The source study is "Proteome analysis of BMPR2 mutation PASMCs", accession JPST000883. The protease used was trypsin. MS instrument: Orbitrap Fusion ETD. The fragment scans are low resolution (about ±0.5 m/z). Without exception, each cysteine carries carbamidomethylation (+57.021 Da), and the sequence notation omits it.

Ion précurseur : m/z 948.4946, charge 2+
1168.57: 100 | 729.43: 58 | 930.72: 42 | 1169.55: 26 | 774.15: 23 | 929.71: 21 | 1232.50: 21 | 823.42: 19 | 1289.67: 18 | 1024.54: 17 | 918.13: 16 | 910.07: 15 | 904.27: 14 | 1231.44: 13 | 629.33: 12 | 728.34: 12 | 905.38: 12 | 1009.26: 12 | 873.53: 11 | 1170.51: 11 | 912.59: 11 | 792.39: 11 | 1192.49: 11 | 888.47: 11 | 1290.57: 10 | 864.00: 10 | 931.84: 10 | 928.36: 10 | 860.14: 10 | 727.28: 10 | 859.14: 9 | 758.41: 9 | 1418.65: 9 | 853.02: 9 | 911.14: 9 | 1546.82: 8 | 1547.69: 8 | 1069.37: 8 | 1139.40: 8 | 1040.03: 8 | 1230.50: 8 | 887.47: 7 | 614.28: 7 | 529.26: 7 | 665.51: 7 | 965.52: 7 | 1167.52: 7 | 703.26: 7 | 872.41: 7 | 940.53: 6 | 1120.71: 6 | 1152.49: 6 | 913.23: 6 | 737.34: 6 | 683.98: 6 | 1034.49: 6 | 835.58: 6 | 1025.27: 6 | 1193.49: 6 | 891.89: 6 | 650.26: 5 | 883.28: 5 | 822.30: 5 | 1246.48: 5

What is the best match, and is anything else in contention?
* LHVKEHQHEEIQNVR, firm, 99%

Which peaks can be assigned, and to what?
629.33 y(5)
727.28 b(6)-NH3
758.41 y(6)
774.15 y(12)++
823.42 y(13)++
872.41 b(7)
887.47 y(7)
891.89 y(14)++
1024.54 y(8)
1120.71 b(9)-H2O
1152.49 y(9)
1289.67 y(10)
1290.57 y(10) iso1
1418.65 y(11)
1546.82 y(12)
1547.69 y(12) iso1

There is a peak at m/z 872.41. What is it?
Ion b(7) is the peak at m/z 872.41: the first 7 residues (LHVKEHQ), charge 1+.